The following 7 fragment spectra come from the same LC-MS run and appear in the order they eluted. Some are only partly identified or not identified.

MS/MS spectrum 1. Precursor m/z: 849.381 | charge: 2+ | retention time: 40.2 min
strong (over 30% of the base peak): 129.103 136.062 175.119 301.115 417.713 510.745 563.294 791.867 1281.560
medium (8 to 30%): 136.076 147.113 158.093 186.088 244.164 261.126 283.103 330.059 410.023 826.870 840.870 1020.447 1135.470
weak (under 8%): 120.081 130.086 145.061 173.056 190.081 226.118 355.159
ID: N(+0.98)GQVYDADRDTWTR
How sure: confident
Calculated mass: 1696.7441 Da
Matched intensity: 72%
Peak annotations: 791.867: y13++ | 510.745: y8++ | 563.294: y4 | 301.115: b3 | 175.119: y1 | 1281.560: y10-NH3 | 186.088: internal GQ | 840.870: parent-NH3++ | 1020.447: b9 | 136.076: imm Y | 1135.470: b10 | 158.093: y1-NH3 | 283.103: b3-H2O | 173.056: b2 | 145.061: a2

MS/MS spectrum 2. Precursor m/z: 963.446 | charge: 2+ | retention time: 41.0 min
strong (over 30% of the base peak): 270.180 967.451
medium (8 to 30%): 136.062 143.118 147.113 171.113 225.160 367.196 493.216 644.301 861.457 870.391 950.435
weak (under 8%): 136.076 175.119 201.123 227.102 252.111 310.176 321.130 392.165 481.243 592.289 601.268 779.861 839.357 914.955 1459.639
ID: GIVVTAS(+79.97)HNPPEYNGYK
How sure: tentative
Also possible: GIVVT(+79.97)ASHNPPEYNGYK - tentative
Localization is not certain.
Peak annotations under the best match: 967.451: y8 | 270.180: b3 | 171.113: b2 | 644.301: y5 | 861.457: b9-H3PO4 | 950.435: y8-NH3 | 147.113: y1 | 367.196: y3 | 143.118: a2 | 870.391: y7 | 310.176: y2 | 1459.639: y13-H3PO4 | 601.268: y10-NH3++ | 779.861: y14-H3PO4++ | 481.243: y4 | 201.123: internal VT | 136.076: imm Y | 252.111: internal HN | 227.102: internal PE

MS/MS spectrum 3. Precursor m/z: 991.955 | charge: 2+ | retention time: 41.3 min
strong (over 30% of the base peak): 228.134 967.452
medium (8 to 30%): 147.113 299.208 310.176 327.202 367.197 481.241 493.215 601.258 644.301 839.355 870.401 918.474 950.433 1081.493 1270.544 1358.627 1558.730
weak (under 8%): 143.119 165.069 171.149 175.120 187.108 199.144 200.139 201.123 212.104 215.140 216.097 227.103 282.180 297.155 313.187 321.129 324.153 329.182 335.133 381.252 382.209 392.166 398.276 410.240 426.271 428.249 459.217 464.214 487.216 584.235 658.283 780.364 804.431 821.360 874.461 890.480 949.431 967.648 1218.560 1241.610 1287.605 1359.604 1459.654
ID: GGIVVTAS(+79.97)HNPPEYNGYK
How sure: tentative
Also possible: GGIVVT(+79.97)ASHNPPEYNGYK - tentative
Localization is not certain.
Peak annotations under the best match: 967.452: y8 | 228.134: b3 | 327.202: b4 | 918.474: b10-H3PO4 | 870.401: y7 | 644.301: y5 | 950.433: y8-NH3 | 299.208: a4 | 1081.493: y9 | 367.197: y3 | 310.176: y2 | 1558.730: y14-H3PO4 | 147.113: y1 | 481.241: y4 | 601.258: internal PPEYN | 1218.560: y10 | 200.139: a3 | 1459.654: y13-H3PO4 | 804.431: b9-H3PO4 | 398.276: a5 | 658.283: internal PPEYNG | 464.214: y4-NH3 | 487.216: internal PPEY | 426.271: b5 | 335.133: internal YNG | 324.153: internal PPE | 171.149: internal VV-CO | 212.104: internal NP | 201.123: internal VT | 227.103: internal PE | 199.144: internal VV

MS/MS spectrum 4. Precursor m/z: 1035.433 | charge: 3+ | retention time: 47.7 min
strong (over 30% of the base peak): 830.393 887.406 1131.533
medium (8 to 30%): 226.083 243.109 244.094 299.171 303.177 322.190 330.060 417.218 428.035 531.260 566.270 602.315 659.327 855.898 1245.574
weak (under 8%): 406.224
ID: GYNEGNSGGGQYFGGGQNDNPFGGNQNNQR
How sure: fairly confident
Calculated mass: 3103.2789 Da
Matched intensity: 77%
Peak annotations: 887.406: y8 | 1131.533: y10 | 830.393: y7 | 1245.574: y11 | 531.260: y4 | 243.109: internal QN | 659.327: y5 | 417.218: y3 | 226.083: internal NE-H2O | 566.270: y10++ | 303.177: y2 | 244.094: internal NE

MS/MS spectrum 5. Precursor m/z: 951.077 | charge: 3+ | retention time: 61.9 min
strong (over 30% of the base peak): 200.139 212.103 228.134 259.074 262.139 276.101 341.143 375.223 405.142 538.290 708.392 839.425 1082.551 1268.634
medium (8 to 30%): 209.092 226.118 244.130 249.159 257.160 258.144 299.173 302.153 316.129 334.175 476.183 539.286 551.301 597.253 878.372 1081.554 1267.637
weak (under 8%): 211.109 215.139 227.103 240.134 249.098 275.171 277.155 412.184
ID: M(+15.99)QEASNGKDTMT(+79.97)GHWEIMGLYIDK
How sure: tentative
Also possible: M(+15.99)QEASNGKDT(+79.97)MTGHWEIMGLYIDK - doubtful; M(+15.99)QEAS(+79.97)NGKDTMTGHWEIMGLYIDK - doubtful
Localization is not certain.
Peak annotations under the best match: 262.139: y2 | 538.290: y4 | 276.101: b2 | 375.223: y3 | 405.142: b3 | 839.425: y7 | 341.143: b3-CH4SO | 212.103: b2-CH4SO | 708.392: y6 | 259.074: b2-NH3 | 1082.551: y9 13C | 1268.634: y10 13C | 1081.554: y9 | 1267.637: y10 | 249.159: internal LY-CO | 302.153: internal IMG | 334.175: internal GLY | 244.130: y2-H2O | 476.183: b4 | 316.129: internal WE | 878.372: y14-H2O++ | 412.184: b4-CH4SO | 277.155: internal LY

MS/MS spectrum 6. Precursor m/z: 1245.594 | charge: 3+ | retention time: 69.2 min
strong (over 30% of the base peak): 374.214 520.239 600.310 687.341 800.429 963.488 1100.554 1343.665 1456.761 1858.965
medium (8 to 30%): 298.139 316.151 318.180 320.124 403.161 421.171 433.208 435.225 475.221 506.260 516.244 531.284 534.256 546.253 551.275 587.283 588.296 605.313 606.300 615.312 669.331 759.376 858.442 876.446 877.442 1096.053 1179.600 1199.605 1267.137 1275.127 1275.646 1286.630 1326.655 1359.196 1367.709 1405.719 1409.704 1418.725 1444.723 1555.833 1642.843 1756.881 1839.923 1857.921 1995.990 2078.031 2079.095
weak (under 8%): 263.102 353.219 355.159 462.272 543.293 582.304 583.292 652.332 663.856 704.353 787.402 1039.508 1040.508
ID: VTDFGIATALS(+79.97)STTIT(+79.97)HTNSVLGSVHYLSPEQAR at M+1
How sure: doubtful
Also possible: VTDFGIATALSS(+79.97)TTIT(+79.97)HTNSVLGSVHYLSPEQAR at M+1 - doubtful; VTDFGIATALSST(+79.97)TIT(+79.97)HTNSVLGSVHYLSPEQAR at M+1 - doubtful; VTDFGIATALSSTT(+79.97)IT(+79.97)HTNSVLGSVHYLSPEQAR at M+1 - doubtful
Localization is not certain.
Peak annotations under the best match: 1100.554: y9 | 687.341: y6 | 600.310: y5 | 963.488: y8 | 800.429: y7 | 1343.665: y12 | 1456.761: y13 | 374.214: y3 | 520.239: b5 | 298.139: b3-H2O | 320.124: internal DFG | 421.171: internal TDFG | 316.151: b3 | 1286.630: y11 | 1756.881: y16 | 1642.843: y15 | 1857.921: y17 | 858.442: b9-H2O | 1555.833: y14 | 318.180: internal FGI | 1096.053: y20-H3PO4++ | 1199.605: y10 | 615.312: b6-H2O | 1839.923: y17-H2O | 877.442: b9 13C | 1326.655: y12-NH3 | 876.446: b9 | 2078.031: y19-H3PO4 | 669.331: y6-H2O | 433.208: internal DFGI | 263.102: internal DF | 1039.508: y19-H3PO4++ | 704.353: b7 | 787.402: b8-H2O | 583.292: y5-NH3 | 582.304: y5-H2O | 355.159: internal PEQ

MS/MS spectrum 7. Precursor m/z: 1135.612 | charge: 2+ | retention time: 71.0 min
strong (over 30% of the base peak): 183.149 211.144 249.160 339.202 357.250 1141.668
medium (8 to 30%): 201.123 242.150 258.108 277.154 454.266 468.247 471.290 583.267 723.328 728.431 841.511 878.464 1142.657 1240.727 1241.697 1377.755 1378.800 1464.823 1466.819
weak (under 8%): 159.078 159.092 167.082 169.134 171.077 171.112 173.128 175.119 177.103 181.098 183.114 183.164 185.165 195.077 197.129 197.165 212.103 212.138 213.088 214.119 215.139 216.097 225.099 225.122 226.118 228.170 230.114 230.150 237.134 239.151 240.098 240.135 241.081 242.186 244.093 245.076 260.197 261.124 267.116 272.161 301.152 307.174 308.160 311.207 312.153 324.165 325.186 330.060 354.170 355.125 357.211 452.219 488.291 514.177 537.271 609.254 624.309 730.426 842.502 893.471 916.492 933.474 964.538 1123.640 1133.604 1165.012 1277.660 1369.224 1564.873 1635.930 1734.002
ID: NT(+79.97)KIVAVSHVSNVLGTVNPIK
How sure: leaning
Peak annotations: 357.250: y3 | 1141.668: y11 | 1464.823: y14 | 471.290: y4 | 728.431: y7 | 841.511: y8 | 1240.727: y12 | 454.266: y4-NH3 | 1734.002: y17 | 324.165: internal VSH | 325.186: internal NPI | 1123.640: y11-H2O | 357.211: internal VAVS | 260.197: y2 | 272.161: internal LGT | 301.152: internal VSN | 242.186: y2-H2O

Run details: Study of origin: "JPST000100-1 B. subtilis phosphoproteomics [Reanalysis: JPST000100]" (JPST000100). Taxonomy: Bacillus subtilis. The proteins underwent trypsin digestion. Note that the instrument was TripleTOF 5600.